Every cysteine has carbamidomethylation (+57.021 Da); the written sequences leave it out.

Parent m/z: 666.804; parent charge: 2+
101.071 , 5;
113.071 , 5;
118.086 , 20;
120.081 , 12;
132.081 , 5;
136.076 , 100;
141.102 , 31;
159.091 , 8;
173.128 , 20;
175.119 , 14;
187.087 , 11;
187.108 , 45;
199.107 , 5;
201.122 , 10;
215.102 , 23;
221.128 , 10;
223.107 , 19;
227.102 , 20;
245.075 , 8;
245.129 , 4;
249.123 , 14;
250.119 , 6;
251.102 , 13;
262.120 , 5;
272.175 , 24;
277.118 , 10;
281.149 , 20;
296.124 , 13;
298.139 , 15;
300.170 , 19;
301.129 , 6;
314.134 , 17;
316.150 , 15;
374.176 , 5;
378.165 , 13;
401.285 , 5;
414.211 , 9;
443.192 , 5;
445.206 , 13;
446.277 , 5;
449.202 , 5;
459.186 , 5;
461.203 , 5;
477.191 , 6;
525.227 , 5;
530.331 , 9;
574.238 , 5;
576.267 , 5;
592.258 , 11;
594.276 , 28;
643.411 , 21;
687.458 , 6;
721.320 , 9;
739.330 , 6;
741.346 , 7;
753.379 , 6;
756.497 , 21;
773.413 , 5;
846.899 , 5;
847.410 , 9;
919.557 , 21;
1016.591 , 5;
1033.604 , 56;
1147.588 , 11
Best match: DVTFEFPESYV
Reliability: 99%
Modified residues: none; Formula: C63H85N11O21; Theoretical neutral mass: 1331.5921 Da; Intensity explained: 43%; Backbone bonds with an ion: 6 of 10; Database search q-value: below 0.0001; Source protein: 40S ribosomal protein S7 (100114772, A0A7M7QMA7)
Interpreted peaks: 136.076 Y immonium, 187.108 a2+, 594.276 y5+, 215.102 b2+, 281.149 y2+, 118.086 y1+, 314.134 internal PES, 316.150 b3+, 298.139 b3-H2O+, 445.206 b4-H2O+, 378.165 internal TFE, 296.124 internal PES-H2O, 120.081 F immonium, 592.258 b5+, 721.320 b6-H2O+, 741.346 y6+, 739.330 b6+, 576.267 y5-H2O+, 461.203 internal FPES

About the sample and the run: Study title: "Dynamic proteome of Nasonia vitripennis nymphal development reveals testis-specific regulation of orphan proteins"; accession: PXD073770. Species: Nasonia vitripennis. Peptides were produced with trypsin as the protease. Mass spectrometer used: Q Exactive HF.